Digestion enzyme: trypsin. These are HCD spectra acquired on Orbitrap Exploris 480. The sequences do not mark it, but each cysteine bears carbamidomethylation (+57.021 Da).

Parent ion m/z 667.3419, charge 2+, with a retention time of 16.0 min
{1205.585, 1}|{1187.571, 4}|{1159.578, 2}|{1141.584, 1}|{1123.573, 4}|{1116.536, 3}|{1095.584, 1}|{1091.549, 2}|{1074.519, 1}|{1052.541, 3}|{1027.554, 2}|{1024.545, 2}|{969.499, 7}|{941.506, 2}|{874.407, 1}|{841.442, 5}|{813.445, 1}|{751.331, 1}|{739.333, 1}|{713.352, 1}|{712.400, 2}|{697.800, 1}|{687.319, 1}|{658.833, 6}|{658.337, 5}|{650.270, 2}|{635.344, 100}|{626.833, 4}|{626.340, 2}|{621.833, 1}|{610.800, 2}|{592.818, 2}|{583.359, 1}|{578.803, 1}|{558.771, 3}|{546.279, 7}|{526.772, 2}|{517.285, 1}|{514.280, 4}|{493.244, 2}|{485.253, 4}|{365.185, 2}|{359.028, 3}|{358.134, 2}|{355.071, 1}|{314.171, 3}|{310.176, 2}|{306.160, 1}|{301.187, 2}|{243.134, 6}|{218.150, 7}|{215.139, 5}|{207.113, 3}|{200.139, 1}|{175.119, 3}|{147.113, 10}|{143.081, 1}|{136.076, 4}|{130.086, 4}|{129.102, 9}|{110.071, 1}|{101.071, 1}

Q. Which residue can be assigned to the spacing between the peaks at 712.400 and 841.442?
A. With a residue mass of 129.043, glutamate (E) matches the gap of 129.042.

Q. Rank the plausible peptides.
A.
  LEALREEQM[Oxidation]AK | 99%

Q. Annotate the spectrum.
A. imm(Q) (101.071); y1-H2O (129.102); y1-NH3 (130.086); y1 (147.113); y2-H2O (200.139); a2 (215.139); y2 (218.150); b2 (243.134); y3-CH4SO (301.187); b3 (314.171); y3 (365.185); b8++ (485.253); y4 (493.244); y9-CH4SO++ (514.280); y9++ (546.279); b9++ (558.771); y10-CH4SO++ (578.803); b5 (583.359); y10++ (610.800); prec-CH4SO++ (635.344); prec-H2O++ (658.337); prec-NH3++ (658.833); b6 (712.400); y6 (751.331); a7 (813.445); b7 (841.442); a8 (941.506); b8 (969.499); y9-CH4SO (1027.554); b9-CH4SO (1052.541); y9-NH3 (1074.519); y9 (1091.549); b9 (1116.536); b10-CH4SO (1123.573); a10 (1159.578); b10 (1187.571)